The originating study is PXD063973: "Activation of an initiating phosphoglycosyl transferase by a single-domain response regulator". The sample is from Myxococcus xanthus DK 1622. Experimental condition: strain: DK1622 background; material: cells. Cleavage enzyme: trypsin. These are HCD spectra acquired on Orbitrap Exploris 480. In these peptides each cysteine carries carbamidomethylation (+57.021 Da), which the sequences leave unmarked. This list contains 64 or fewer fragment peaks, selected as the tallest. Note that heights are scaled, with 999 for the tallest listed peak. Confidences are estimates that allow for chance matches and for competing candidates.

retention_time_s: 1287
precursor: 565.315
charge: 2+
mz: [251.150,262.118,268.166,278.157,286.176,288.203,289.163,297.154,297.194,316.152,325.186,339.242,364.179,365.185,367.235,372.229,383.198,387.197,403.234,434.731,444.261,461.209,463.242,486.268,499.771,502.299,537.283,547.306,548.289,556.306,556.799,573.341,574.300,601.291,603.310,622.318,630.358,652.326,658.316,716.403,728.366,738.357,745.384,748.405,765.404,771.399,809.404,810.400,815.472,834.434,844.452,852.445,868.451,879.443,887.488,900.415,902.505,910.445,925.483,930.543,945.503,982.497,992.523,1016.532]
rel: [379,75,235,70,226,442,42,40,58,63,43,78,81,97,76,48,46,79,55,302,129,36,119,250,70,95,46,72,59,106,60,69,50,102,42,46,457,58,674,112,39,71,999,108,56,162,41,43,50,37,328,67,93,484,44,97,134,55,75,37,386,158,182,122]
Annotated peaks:
288.203 → y2
403.234 → y3
502.299 → y4
573.341 → y5
630.358 → y6
745.384 → y7
844.452 → y8
945.503 → y9
1016.532 → y10
286.176 → b3
499.771 → y10-H2O(2+)
268.166 → b3-H2O
367.235 → b4-H2O
556.306 → p-H2O(2+)
556.799 → p-NH3(2+)
316.152 → int TVD
Candidate peptides:
* LATVDGAVDLR, probability 99%
Chemical formula: C48H84N14O17; Calculated monoisotopic mass: 1128.6139 Da; Explained intensity: 42%; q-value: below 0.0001; Taxon: Myxococcus xanthus; Neutral mass: 1128.615 Da; Order not shown by the fragments: L10-R11